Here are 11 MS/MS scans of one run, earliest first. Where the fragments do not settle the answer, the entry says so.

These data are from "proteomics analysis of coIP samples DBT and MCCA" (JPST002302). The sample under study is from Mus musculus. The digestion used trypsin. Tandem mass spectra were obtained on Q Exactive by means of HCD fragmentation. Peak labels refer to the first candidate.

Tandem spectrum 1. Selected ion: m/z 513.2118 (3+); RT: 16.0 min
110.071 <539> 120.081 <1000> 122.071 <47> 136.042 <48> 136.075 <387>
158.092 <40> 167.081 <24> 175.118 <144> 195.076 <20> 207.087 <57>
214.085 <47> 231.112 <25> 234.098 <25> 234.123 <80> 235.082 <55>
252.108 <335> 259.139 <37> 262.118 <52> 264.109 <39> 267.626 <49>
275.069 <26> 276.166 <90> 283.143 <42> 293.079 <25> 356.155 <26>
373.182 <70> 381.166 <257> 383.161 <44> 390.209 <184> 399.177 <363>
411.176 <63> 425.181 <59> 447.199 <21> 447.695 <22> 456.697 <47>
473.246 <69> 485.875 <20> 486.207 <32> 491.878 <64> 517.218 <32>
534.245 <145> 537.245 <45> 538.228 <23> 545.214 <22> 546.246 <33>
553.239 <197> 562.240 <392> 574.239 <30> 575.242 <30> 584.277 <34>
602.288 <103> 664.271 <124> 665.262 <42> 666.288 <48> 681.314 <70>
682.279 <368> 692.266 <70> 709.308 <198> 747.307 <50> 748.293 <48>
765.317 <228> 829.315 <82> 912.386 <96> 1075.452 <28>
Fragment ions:
m/z 175.118: y1
m/z 276.166: y2
m/z 390.209: y3
m/z 553.239: y4
m/z 682.279: y5
m/z 829.315: y6
m/z 252.108: b2
m/z 399.177: b3
m/z 562.240: b4
m/z 709.308: b5
m/z 158.092: y1-NH3
m/z 259.139: y2-NH3
m/z 373.182: y3-NH3
m/z 664.271: y5-H2O
m/z 765.317: y6-CH4SO
m/z 912.386: y7-CH4SO
m/z 1075.452: y8-CH4SO
m/z 692.266: y10-NH3++
m/z 234.098: b2-H2O
m/z 235.082: b2-NH3
m/z 381.166: b3-H2O
m/z 545.214: b4-NH3
m/z 534.245: a4
m/z 681.314: a5
m/z 491.878: parent-CH4SO+++
m/z 234.123: NF-CO internal
m/z 262.118: NF internal
m/z 275.069: EM(+31.99)-H2O internal
m/z 293.079: EM(+31.99) internal
m/z 425.181: NFY internal
m/z 110.071: H immonium
m/z 120.081: F immonium
m/z 136.075: Y immonium
Match: HNFYFM(+15.99)EM(+31.99)NTR [probable, 90%]
Theoretical neutral mass: 1536.6126 Da
Mass error: +0.6 ppm
Share of listed intensity explained: 82%
Organism: Mus musculus

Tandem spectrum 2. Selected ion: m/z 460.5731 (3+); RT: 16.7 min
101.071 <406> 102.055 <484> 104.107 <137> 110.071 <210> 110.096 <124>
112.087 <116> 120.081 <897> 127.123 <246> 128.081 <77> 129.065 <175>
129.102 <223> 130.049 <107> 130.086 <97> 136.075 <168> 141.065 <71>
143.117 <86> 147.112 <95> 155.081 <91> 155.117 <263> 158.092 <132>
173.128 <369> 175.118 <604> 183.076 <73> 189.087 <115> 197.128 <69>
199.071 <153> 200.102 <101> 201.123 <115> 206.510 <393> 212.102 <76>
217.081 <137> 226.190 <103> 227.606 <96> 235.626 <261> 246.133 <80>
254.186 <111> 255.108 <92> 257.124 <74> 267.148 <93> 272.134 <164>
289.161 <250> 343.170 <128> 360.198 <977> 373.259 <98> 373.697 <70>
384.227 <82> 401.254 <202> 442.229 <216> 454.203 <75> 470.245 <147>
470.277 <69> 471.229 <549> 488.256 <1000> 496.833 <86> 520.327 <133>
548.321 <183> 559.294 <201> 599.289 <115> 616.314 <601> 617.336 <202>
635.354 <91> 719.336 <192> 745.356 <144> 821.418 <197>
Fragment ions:
m/z 175.118: y1
m/z 289.161: y2
m/z 360.198: y3
m/z 488.256: y4
m/z 559.294: y5
m/z 616.314: y6
m/z 745.356: y7
m/z 155.117: b1
m/z 254.186: b2
m/z 401.254: b3
m/z 548.321: b4
m/z 635.354: b5
m/z 821.418: b7
m/z 158.092: y1-NH3
m/z 272.134: y2-NH3
m/z 343.170: y3-NH3
m/z 470.245: y4-H2O
m/z 471.229: y4-NH3
m/z 599.289: y6-NH3
m/z 384.227: b3-NH3
m/z 373.697: b6-H2O++
m/z 127.123: a1
m/z 226.190: a2
m/z 373.259: a3
m/z 520.327: a4
m/z 129.065: GA internal
m/z 189.087: SE-CO internal
m/z 199.071: SE-H2O internal
m/z 200.102: AQ internal
m/z 217.081: SE internal
m/z 257.124: GAQ internal
m/z 101.071: Q immonium
m/z 102.055: E immonium
m/z 112.087: R-NH3 immonium
m/z 120.081: F immonium
Match: (+26.02)-KVFFSEGAQANR [probable, 90%]
Theoretical neutral mass: 1378.6993 Da
Mass error: -1.4 ppm
Share of listed intensity explained: 70%
Organism: Mus musculus

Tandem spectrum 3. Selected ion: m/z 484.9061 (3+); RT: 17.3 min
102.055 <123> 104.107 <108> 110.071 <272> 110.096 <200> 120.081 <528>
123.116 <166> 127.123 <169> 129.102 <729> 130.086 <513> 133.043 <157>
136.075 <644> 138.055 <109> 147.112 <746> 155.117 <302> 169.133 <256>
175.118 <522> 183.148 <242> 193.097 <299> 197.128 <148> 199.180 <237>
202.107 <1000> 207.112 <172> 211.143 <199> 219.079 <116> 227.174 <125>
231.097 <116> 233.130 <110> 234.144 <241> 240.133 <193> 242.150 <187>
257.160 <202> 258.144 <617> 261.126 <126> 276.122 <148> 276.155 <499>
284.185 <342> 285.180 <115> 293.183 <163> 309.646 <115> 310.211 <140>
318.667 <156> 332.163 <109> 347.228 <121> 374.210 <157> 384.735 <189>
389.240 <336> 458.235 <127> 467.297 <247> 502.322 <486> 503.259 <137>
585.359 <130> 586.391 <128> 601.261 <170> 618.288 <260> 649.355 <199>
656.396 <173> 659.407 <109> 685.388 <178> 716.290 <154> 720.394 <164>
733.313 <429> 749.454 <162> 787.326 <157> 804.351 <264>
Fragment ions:
m/z 147.112: y1
m/z 276.155: y2
m/z 389.240: y3
m/z 502.322: y4
m/z 649.355: y5
m/z 720.394: y6
m/z 155.117: b1
m/z 242.150: b2
m/z 503.259: b4
m/z 618.288: b5
m/z 309.646: b5++
m/z 733.313: b6
m/z 804.351: b7
m/z 129.102: y1-H2O
m/z 130.086: y1-NH3
m/z 258.144: y2-H2O
m/z 585.359: y5-CH4SO
m/z 656.396: y6-CH4SO
m/z 601.261: b5-NH3
m/z 716.290: b6-NH3
m/z 787.326: b7-NH3
m/z 127.123: a1
m/z 332.163: AM(+15.99)L internal
m/z 374.210: M(+15.99)LI internal
m/z 102.055: E immonium
m/z 120.081: F immonium
Match: (+26.02)-KSFNDDAM(+15.99)LIEK [probable, 90%]
Theoretical neutral mass: 1451.6966 Da
Mass error: -0.1 ppm
Share of listed intensity explained: 49%
Organism: Mus musculus

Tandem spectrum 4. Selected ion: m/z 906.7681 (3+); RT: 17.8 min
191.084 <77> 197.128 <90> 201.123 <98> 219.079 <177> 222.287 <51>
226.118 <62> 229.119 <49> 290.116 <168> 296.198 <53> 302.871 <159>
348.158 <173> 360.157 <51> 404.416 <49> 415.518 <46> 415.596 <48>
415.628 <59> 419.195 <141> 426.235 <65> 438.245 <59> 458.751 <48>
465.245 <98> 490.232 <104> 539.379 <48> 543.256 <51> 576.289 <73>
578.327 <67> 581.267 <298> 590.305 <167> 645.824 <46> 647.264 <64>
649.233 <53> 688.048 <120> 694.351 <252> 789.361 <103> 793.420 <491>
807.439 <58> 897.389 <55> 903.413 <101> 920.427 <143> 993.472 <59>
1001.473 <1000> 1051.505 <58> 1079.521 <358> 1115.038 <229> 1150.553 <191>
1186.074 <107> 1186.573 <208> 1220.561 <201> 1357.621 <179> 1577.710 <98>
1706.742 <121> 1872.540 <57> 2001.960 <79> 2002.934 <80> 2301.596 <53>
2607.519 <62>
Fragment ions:
m/z 576.289: y4
m/z 920.427: y7
m/z 1220.561: y10
m/z 1357.621: y11
m/z 1577.710: y13
m/z 789.361: y13++
m/z 1706.742: y14
m/z 903.413: y15++
m/z 2001.960: y17
m/z 1001.473: y17++
m/z 1079.521: y19++
m/z 1115.038: y20++
m/z 1150.553: y21++
m/z 1186.074: y22++
m/z 201.123: b2
m/z 348.158: b3
m/z 419.195: b4
m/z 490.232: b5
m/z 426.235: b5-CH4SO
m/z 543.256: b6-H2O
m/z 191.084: M(+15.99)A-CO internal
m/z 197.128: VP internal
m/z 219.079: M(+15.99)A internal
m/z 229.119: VE internal
m/z 290.116: M(+15.99)AA internal
m/z 296.198: VPV internal
m/z 1186.573: y22++ isotope
Match: SIM(+15.99)AAAGVPVVEGYHGKDQSD(+14.02)QC(+57.02)LR [uncertain, 55%] or SIM(+15.99)AAAGVPVVEGYHGKDQSDQC(+57.02)LR(+14.02) [outside chance, 30%]
These differ only in where the modification sits.
Organism: Mus musculus

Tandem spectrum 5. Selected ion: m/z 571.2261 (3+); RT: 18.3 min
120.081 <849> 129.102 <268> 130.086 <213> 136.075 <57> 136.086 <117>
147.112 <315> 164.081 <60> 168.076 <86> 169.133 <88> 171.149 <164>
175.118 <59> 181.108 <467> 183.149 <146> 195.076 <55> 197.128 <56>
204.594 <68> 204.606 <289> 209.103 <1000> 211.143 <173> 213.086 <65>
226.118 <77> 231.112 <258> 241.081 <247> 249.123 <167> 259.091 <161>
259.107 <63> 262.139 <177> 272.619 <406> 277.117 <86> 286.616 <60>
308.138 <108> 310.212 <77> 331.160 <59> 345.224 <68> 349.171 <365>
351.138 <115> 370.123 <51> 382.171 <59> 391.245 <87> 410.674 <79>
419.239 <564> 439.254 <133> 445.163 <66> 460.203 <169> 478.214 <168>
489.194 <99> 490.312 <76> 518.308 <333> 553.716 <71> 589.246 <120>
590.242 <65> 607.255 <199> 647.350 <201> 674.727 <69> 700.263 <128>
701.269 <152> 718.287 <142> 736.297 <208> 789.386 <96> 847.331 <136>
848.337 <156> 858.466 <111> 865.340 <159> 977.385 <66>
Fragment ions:
m/z 147.112: y1
m/z 262.139: y2
m/z 349.171: y3
m/z 478.214: y4
m/z 607.255: y5
m/z 736.297: y6
m/z 865.340: y7
m/z 209.103: b2
m/z 419.239: b4
m/z 518.308: b5
m/z 700.263: b6
m/z 847.331: b7
m/z 129.102: y1-H2O
m/z 130.086: y1-NH3
m/z 331.160: y3-H2O
m/z 460.203: y4-H2O
m/z 589.246: y5-H2O
m/z 718.287: y6-H2O
m/z 181.108: a2
m/z 391.245: a4
m/z 490.312: a5
m/z 183.149: PL-CO internal
m/z 211.143: PL internal
m/z 241.081: EE-H2O internal
m/z 249.123: FE-CO internal
m/z 259.091: EE internal
m/z 259.107: FE-H2O internal
m/z 277.117: FE internal
m/z 310.212: PLV internal
m/z 120.081: F immonium
Match: HAPLVEFEEEESDK plus an iron(III) ion in place of three protons (+52.911 Da), site not determined [probable, 90%]
Organism: Mus musculus

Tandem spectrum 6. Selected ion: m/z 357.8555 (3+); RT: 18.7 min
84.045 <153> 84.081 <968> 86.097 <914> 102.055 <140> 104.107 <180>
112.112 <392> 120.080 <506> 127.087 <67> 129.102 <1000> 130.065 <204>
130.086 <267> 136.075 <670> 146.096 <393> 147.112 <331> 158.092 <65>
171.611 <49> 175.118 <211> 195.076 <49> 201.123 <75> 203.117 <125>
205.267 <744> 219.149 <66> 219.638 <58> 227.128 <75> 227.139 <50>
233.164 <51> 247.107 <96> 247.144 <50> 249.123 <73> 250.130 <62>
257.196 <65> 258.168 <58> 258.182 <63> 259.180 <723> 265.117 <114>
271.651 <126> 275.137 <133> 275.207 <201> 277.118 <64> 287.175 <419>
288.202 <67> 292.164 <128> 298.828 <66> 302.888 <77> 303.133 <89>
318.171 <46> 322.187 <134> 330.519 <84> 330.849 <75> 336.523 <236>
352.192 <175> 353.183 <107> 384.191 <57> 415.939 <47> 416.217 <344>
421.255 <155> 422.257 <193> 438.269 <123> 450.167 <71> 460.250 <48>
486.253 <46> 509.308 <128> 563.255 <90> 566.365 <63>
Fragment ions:
m/z 147.112: y1
m/z 275.207: y2
m/z 438.269: y3
m/z 219.638: y3++
m/z 509.308: y4
m/z 287.175: b2
m/z 416.217: b3
m/z 563.255: b4
m/z 129.102: y1-H2O
m/z 130.086: y1-NH3
m/z 257.196: y2-H2O
m/z 258.182: y2-NH3
m/z 384.191: y6-H2O++
m/z 112.112: a1
m/z 259.180: a2
m/z 336.523: parent-CH4SO+++
m/z 249.123: FE-CO internal
m/z 277.118: FE internal
m/z 292.164: YK internal
m/z 84.045: E-H2O immonium
m/z 84.081: K-NH3 immonium
m/z 86.097: L/I immonium
m/z 102.055: E immonium
m/z 120.080: F immonium
m/z 136.075: Y immonium
Match: (+26.02)-LFEM(+15.99)AYKK [probable, 85%]
Theoretical neutral mass: 1070.5471 Da
Mass error: -2.2 ppm
Share of listed intensity explained: 64%
Organism: Mus musculus

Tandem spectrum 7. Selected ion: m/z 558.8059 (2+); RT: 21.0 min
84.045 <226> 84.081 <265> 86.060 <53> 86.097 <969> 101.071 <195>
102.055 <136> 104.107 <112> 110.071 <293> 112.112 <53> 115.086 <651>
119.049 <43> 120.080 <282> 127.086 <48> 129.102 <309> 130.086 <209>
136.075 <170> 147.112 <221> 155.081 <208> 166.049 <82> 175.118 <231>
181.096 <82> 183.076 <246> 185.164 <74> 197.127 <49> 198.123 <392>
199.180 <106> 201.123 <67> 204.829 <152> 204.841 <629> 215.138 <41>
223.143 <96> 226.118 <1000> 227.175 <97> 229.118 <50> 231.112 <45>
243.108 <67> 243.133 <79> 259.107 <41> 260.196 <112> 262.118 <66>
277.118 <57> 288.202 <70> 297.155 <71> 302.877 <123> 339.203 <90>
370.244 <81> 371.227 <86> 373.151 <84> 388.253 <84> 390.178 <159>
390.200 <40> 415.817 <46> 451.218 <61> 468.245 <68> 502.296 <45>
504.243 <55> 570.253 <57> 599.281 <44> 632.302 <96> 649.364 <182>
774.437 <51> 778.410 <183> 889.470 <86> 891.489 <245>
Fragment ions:
m/z 147.112: y1
m/z 260.196: y2
m/z 388.253: y3
m/z 502.296: y4
m/z 649.364: y5
m/z 778.410: y6
m/z 891.489: y7
m/z 226.118: b2
m/z 339.203: b3
m/z 468.245: b4
m/z 129.102: y1-H2O
m/z 130.086: y1-NH3
m/z 370.244: y3-H2O
m/z 371.227: y3-NH3
m/z 451.218: b4-NH3
m/z 198.123: a2
m/z 215.138: LE-CO internal
m/z 243.108: NQ internal
m/z 243.133: LE internal
m/z 259.107: EF-H2O internal
m/z 262.118: FN internal
m/z 277.118: EF internal
m/z 390.178: FNQ internal
m/z 390.200: LEF internal
m/z 504.243: LEFN internal
m/z 84.045: E-H2O immonium
m/z 84.081: K-NH3 immonium
m/z 86.097: L/I immonium
m/z 101.071: Q immonium
m/z 102.055: E immonium
m/z 120.080: F immonium
Match: (+26.02)-AQLEFNQIK [probable, 85%]
Theoretical neutral mass: 1115.5975 Da
Mass error: -0.2 ppm
Share of listed intensity explained: 58%

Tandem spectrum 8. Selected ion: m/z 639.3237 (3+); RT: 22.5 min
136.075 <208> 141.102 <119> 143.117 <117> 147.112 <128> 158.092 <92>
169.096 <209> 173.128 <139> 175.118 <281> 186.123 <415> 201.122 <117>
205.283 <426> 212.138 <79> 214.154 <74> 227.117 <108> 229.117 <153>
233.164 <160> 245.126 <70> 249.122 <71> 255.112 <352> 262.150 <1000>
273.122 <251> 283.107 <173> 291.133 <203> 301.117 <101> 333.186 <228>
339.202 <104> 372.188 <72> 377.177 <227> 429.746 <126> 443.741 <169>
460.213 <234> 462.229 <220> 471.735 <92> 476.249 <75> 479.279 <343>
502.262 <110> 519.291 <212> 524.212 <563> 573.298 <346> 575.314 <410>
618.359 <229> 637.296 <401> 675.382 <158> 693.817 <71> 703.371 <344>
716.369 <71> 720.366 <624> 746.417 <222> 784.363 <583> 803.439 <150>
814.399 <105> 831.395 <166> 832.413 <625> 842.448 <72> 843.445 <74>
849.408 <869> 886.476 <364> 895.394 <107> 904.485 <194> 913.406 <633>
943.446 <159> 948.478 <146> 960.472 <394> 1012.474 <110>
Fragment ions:
m/z 175.118: y1
m/z 262.150: y2
m/z 377.177: y3
m/z 524.212: y4
m/z 637.296: y5
m/z 784.363: y6
m/z 913.406: y7
m/z 1012.474: y8
m/z 519.291: b4
m/z 618.359: b5
m/z 675.382: b6
m/z 746.417: b7
m/z 803.439: b8
m/z 904.485: b9
m/z 158.092: y1-NH3
m/z 245.126: y2-NH3
m/z 460.213: y4-CH4SO
m/z 573.298: y5-CH4SO
m/z 720.366: y6-CH4SO
m/z 849.408: y7-CH4SO
m/z 895.394: y7-H2O
m/z 948.478: y8-CH4SO
m/z 339.202: b3-NH3
m/z 502.262: b4-NH3
m/z 886.476: b9-H2O
m/z 443.741: b9-H2O++
m/z 143.117: a2
m/z 173.128: TV-CO internal
m/z 201.122: TV internal
m/z 229.117: VE internal
m/z 136.075: Y immonium
Match: AVK(+57.02)YVGAGTVEFIM(+15.99)DSR [favoured, 70%]

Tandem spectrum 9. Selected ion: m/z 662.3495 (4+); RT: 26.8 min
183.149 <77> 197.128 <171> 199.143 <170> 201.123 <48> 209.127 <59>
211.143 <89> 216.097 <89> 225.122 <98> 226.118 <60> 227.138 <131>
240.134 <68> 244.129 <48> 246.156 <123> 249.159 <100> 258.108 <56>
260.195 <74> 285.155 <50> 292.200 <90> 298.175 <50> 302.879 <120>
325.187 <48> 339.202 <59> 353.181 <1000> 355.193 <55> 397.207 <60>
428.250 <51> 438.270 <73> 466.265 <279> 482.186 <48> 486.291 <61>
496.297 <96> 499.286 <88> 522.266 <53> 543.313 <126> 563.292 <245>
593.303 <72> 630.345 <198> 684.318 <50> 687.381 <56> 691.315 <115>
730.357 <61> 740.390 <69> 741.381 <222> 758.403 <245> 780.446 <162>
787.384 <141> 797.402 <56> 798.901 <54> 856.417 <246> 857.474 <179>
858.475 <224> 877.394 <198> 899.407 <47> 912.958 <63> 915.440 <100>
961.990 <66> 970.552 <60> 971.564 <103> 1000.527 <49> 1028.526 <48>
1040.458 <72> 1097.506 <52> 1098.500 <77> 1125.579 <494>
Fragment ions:
m/z 246.156: y2
m/z 522.266: y4
m/z 593.303: y5
m/z 730.357: y6
m/z 787.384: y7
m/z 915.440: y8
m/z 1028.526: y9
m/z 1125.579: y10
m/z 563.292: y10++
m/z 856.417: y15++
m/z 912.958: y16++
m/z 227.138: b2
m/z 298.175: b3
m/z 355.193: b4
m/z 209.127: b2-H2O
m/z 857.474: b16-H2O++
m/z 199.143: a2
m/z 258.108: AGE internal
m/z 339.202: PLQ internal
m/z 428.250: GEKI internal
m/z 684.318: PLSQEE internal
Match: (+42.01)-IAAGEKIPLSQEEIPLQGHAFEAR [probable, 85%]
Theoretical neutral mass: 2645.3813 Da
Mass error: -4.7 ppm
Share of listed intensity explained: 33%
Organism: Mus musculus

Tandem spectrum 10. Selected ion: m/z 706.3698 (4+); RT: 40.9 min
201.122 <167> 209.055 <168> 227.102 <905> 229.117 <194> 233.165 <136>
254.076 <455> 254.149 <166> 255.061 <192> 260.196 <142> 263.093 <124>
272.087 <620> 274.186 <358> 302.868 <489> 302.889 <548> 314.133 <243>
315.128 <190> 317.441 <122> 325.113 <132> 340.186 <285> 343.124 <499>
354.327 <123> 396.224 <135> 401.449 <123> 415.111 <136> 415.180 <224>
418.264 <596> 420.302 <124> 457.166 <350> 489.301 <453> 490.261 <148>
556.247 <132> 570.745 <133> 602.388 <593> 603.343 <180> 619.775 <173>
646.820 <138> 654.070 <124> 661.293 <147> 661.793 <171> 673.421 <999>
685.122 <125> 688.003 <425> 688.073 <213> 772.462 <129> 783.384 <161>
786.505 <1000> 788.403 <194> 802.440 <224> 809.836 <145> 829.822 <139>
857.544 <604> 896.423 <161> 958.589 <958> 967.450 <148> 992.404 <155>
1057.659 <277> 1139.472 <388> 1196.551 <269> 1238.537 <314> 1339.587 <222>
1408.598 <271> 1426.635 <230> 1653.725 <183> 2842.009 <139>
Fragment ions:
m/z 260.196: y2
m/z 418.264: y4
m/z 489.301: y5
m/z 602.388: y6
m/z 673.421: y7
m/z 786.505: y8
m/z 857.544: y9
m/z 958.589: y10
m/z 1057.659: y11
m/z 272.087: b2
m/z 343.124: b3
m/z 457.166: b4
m/z 992.404: b9
m/z 1139.472: b10
m/z 1238.537: b11
m/z 619.775: b11++
m/z 1339.587: b12
m/z 201.122: y4-NH3++
m/z 254.076: b2-H2O
m/z 255.061: b2-NH3
m/z 325.113: b3-H2O
m/z 661.293: b12-H2O++
m/z 1408.598: b13-H2O
m/z 315.128: a3
m/z 227.102: PE internal
m/z 314.133: SPE internal
m/z 340.186: PEI internal
m/z 415.180: TSPE internal
m/z 661.793: b12-H2O++ isotope
Match: (+42.01)-NDANPETHAFVTSPEIVTALAIAGTLK [uncertain, 60%]

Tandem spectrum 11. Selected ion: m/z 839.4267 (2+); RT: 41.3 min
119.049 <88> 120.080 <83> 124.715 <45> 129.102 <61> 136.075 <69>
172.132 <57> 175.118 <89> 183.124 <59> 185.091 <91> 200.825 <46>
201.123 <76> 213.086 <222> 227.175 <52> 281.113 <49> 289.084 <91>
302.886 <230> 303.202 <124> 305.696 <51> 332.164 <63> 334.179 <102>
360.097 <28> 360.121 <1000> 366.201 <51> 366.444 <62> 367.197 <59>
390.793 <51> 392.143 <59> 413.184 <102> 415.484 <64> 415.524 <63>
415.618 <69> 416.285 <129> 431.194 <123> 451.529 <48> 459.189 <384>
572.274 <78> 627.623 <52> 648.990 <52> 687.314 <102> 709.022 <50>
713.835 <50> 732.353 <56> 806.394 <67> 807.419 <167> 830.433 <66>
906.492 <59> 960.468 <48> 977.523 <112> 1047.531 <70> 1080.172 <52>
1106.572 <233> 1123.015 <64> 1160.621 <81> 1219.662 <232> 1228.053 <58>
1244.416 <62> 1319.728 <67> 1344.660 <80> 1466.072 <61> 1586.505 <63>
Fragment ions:
m/z 303.202: y3
m/z 416.285: y4
m/z 807.419: y7
m/z 906.492: y8
m/z 977.523: y9
m/z 1106.572: y10
m/z 1219.662: y11
m/z 213.086: b2
m/z 360.121: b3
m/z 459.189: b4
m/z 572.274: b5
m/z 129.102: y1-H2O
m/z 185.091: a2
m/z 431.194: a4
m/z 392.143: FED internal
m/z 120.080: F immonium
Match: (+26.02)-ADM(+15.99)VIEAVFEDLGVK [probable, 90%]
Theoretical neutral mass: 1676.8331 Da
Mass error: +3.4 ppm
Share of listed intensity explained: 52%
Organism: Mus musculus